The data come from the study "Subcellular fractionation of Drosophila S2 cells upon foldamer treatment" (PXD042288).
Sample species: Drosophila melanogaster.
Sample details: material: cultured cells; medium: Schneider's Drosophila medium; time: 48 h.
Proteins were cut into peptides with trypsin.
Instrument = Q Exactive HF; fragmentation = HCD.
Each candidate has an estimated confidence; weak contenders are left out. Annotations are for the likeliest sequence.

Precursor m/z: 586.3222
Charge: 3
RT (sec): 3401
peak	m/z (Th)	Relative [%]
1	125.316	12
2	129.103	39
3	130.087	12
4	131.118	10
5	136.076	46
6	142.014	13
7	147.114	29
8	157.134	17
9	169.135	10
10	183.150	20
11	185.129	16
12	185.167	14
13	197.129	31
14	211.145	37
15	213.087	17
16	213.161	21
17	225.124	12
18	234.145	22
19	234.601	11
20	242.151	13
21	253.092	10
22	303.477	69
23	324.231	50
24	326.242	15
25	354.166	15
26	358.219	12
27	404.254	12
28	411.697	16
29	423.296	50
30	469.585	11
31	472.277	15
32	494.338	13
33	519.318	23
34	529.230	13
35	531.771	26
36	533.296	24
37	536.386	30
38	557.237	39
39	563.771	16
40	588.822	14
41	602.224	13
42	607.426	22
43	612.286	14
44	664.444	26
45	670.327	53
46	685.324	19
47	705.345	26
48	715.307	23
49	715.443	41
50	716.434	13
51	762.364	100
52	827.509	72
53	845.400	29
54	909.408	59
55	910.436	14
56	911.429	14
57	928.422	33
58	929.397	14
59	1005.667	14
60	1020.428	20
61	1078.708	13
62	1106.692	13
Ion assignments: y1+ +K at 147.114; y2+ +S at 234.145; y4+ +GI at 404.254; y5+ +E at 533.296; y7+ +GD at 705.345; y8+ +G at 762.364; y9+ +M(+15.99) at 909.408; b2+ +LA at 185.129; b6+ at 607.426; y1-H2O+ at 129.103; y1-NH3+ at 130.087; y9-CH4SO+ at 845.400; y10-NH3+ at 1020.428; a2+ at 157.134; PLL internal at 324.231; PLLV internal at 423.296; PLLVL internal at 536.386; PLLVLQ internal at 664.444
Plausible peptides:
  LAPLLVLQM(+15.99)GGDEGISK | firm, 99%
Monoisotopic mass: 1755.9441 Da
Error: +0.4 ppm
Explained intensity: 38%
Backbone bonds with an ion: 9 of 16
Protein match: Interferon-related developmental regulator 1 (Ifrd1, Q9VQI5)
Order not fixed by the main ion series: L1-A2, P3-V6, L7-Q8, G11-D12, G14-I15